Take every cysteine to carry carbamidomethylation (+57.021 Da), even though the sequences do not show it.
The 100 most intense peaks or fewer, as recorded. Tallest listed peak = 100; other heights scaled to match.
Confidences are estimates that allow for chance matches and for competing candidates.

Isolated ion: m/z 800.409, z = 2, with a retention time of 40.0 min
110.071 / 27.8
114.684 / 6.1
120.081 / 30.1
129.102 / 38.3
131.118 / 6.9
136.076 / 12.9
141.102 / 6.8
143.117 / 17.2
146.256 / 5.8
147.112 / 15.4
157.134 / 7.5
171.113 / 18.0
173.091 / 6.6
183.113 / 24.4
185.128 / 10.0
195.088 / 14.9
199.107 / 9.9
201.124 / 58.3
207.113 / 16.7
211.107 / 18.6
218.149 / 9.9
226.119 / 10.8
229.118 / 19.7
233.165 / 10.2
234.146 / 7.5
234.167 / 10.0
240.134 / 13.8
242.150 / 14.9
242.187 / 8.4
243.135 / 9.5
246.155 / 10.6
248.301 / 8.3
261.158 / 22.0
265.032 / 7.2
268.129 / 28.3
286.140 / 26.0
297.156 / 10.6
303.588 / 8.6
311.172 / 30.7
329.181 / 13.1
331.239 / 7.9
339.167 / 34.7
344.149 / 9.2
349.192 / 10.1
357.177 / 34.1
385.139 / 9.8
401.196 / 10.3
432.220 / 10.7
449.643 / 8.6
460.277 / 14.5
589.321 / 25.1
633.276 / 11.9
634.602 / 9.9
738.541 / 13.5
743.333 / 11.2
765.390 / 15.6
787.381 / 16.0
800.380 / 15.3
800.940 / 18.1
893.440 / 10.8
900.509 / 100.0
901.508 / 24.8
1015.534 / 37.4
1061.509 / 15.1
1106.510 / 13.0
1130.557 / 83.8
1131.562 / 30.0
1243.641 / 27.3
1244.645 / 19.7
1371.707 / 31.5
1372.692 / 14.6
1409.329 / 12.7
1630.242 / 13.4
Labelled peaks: 147.11 y1+ +K; 218.15 y2+ +A; 331.24 y3+ +L; 460.28 y4+ +E; 589.32 y5+ +E; 900.51 y8+ +PTI; 1015.53 y9+ +D; 1130.56 y10+ +D; 1243.64 y11+ +I; 1371.71 y13+ +GA; 229.12 b2+ +EV; 286.14 b3+ +G; 357.18 b4+ +A; 129.10 y1-H2O+; 211.11 b2-H2O+; 268.13 b3-H2O+; 339.17 b4-H2O+; 201.12 a2+; 329.18 a4+; 157.13 int AI-CO; 171.11 int PT-CO; 185.13 int AI; 199.11 int PT; 242.15 int GAI; 243.14 int IE; 901.51 y8+ iso1; 1131.56 y10+ iso1; 1244.65 y11+ iso1
Candidate peptides:
1. EVGAIDDPTIEELAK	firm
Chemical formula: C69H114N16O27; Calculated monoisotopic mass: 1598.8039 Da; Bond coverage: 11 of 14; Protein match: DAK2 domain fusion protein YloV (ANACAC_00364, B0M9Z1); Residues: 54-68; Species: Anaerostipes caccae; Observed mass: 1598.803 Da; Order taken from the database: E1-V2, P8-I10

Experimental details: Species listed for the study: Anaerostipes caccae and Pseudoramibacter alactolyticus. Sample conditions: material: cells; time: mid-exponential phase. The proteins had been digested by trypsin. Acquired on Q Exactive with HCD.